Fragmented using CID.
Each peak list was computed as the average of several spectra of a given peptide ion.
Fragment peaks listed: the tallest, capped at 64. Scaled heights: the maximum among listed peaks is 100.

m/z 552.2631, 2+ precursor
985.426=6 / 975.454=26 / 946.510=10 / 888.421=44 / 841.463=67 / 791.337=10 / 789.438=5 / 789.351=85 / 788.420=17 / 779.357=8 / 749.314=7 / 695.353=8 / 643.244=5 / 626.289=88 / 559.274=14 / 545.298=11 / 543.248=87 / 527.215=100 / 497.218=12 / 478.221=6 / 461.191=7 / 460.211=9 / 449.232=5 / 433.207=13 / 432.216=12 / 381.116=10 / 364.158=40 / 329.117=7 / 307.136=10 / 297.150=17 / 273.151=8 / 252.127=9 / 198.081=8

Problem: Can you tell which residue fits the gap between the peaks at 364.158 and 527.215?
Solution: A gap of 163.057 fits tyrosine (Y), residue mass 163.063.

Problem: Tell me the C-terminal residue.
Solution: Residue: lysine (K).

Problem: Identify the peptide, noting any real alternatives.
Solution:
1) QSVYVYGC[+57.0215]K	0.99

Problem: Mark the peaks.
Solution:
* 307.136 = y2
* 364.158 = y3
* 527.215 = y4
* 626.289 = y5
* 789.351 = y6
* 888.421 = y7
* 975.454 = y8
* 478.221 = b4
* 198.081 = b2-H2O
* 297.150 = b3-H2O
* 460.211 = b4-H2O
* 461.191 = b4-NH3
* 559.274 = b5-H2O
* 779.357 = b7-H2O
* 543.248 = precursor-H2O++
* 381.116 = internal YGC[+57.0215]
* 449.232 = internal SVYV

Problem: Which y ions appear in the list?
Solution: y2, y3, y4, y5, y6, y7 and y8.

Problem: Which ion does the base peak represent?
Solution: The peak at m/z 527.215 is assigned to y4, which represents the last 4 residues (YGCK), charge 1+.